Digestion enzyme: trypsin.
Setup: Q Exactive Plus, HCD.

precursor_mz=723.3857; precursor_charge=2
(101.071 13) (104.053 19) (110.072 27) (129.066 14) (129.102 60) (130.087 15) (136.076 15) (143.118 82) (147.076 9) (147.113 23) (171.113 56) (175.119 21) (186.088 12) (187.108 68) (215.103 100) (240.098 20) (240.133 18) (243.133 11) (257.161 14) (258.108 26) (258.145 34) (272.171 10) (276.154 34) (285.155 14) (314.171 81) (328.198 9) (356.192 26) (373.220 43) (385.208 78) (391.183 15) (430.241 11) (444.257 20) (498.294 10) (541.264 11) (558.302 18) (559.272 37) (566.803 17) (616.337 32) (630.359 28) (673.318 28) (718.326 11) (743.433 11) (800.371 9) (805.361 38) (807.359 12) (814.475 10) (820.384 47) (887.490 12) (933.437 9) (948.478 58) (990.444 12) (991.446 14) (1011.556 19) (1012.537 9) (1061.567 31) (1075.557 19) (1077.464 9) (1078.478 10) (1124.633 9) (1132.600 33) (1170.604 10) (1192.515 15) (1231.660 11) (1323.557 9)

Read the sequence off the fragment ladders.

The precursor appears at m/z 723.3857 with charge 2+; its neutral mass is 1444.757 Da.

The y ions, taken from the C-terminus, build up from water plus a proton (19.018):
y1 147.113: +128.095 = K
y2 276.154: +129.041 = E
y3 391.183: +115.029 = D
y5 559.272: +168.089 = tentatively A + P, order unknown
y6 673.318: +114.046 = N
y7 820.384: +147.066 = F
y8 948.478: +128.094 = K
y9 1061.567: +113.089 = L/I
y10 1132.600: +71.033 = A
y11 1231.660: +99.060 = V
Remaining mass between the last y ion and MH+: 214.10 = tentatively D + V, order unknown

The b series goes from the N-terminus, and its starting value is a proton (1.007):
b2 215.103: +214.096 = tentatively D + V, order unknown
b3 314.171: +99.068 = V
b4 385.208: +71.037 = A
b5 498.294: +113.086 = L/I
b 887.490: +389.196 = an unresolved gap

Partial sequence: {214.096}VALKFN{168.089}DEK. Leu and Ile weigh the same, so both are written L.

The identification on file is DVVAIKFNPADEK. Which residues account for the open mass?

Gap 214.096 -> DV (214.095)
Gap 168.089 -> PA (168.090)
Calculated mass 1444.756 Da; observed 1444.757 Da.

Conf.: 0.99
Fragment assignments: b(2) 215.103; b(3) 314.171; b(4) 385.208; a(2) 187.108; y(1)-H2O 129.102; y(8) 948.478; y(7) 820.384; y(5) 559.272; y(2)-H2O 258.145; y(2) 276.154; y(10) 1132.600; y(11)^2 616.337; y(9) 1061.567; y(6) 673.318; y(1) 147.113; b(8)^2 444.257; y(10)^2 566.803; y(3) 391.183; y(1)-NH3 130.087; b(8) 887.490; y(11) 1231.660; y(5)-H2O 541.264; b(5) 498.294
Probable second peptide in the scan: AVAGGVASVMMNSGQSC(cam)NAPTR (3+, m/z 722.34): b(2) 171.113; y(1) 175.119; b(5) 356.192; y(3) 373.220; y(5) 558.302; y(6) 718.326; y(7) 805.361; y(9) 990.444